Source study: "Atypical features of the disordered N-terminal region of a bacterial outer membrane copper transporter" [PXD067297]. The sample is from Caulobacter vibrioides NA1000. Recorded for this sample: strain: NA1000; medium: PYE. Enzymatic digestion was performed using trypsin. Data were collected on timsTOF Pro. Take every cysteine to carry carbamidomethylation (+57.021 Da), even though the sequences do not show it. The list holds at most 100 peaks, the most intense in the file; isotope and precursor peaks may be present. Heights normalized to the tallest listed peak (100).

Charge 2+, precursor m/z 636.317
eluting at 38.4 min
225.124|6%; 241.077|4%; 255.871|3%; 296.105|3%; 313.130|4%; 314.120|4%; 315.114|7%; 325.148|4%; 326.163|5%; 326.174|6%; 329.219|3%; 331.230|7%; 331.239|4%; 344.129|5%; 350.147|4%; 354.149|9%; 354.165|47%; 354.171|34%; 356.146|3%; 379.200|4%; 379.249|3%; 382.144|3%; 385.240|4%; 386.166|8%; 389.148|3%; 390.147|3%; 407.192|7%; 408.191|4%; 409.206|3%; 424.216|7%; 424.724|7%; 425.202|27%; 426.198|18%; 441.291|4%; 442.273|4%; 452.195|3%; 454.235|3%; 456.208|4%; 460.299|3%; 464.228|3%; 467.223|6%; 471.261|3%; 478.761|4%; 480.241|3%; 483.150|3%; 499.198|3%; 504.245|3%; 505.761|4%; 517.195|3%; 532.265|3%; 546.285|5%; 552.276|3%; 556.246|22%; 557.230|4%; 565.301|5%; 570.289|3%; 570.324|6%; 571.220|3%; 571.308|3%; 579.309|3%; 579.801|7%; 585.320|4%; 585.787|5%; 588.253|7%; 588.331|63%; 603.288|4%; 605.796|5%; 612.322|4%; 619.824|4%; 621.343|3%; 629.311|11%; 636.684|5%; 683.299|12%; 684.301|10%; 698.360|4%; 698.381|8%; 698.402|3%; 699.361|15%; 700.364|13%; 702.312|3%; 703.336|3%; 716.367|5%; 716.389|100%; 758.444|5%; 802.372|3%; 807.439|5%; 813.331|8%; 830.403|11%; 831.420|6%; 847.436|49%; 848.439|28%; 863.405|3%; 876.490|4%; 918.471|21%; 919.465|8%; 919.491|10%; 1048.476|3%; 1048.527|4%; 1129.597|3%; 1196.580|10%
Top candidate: (-17.03)-QLEAMQEQIAK (0.99)
Chemical formula: C54H90N14O19S
Share of listed intensity explained: 55%
Backbone bonds with an ion: 7 of 10
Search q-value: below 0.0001
Protein: Methyl-accepting chemotaxis protein (CCNA_00543, A0A0H3C4X3)
Protein positions: 201-211
Neutral mass: 1270.619 Da
Residues the ladder does not order: Q1-L2, I9-K11
Identified fragments:
| m/z | ion |
|---|---|
| 225.124 | b2 |
| 326.174 | a3 |
| 331.230 | y3 |
| 354.165 | b3 |
| 386.166 | internal QEQ |
| 389.148 | internal MQE |
| 407.192 | b4-H2O |
| 424.216 | y7++ |
| 425.202 | b4 |
| 442.273 | y4-NH3 |
| 556.246 | b5 |
| 570.324 | y5-H2O |
| 571.308 | y5-NH3 |
| 588.331 | y5 |
| 698.381 | y6-H2O |
| 699.361 | y6-NH3 |
| 700.364 | y6-NH3 M+1 |
| 716.389 | y6 |
| 813.331 | b7 |
| 830.403 | y7-NH3 |
| 847.436 | y7 |
| 848.439 | y7 M+1 |
| 918.471 | y8 |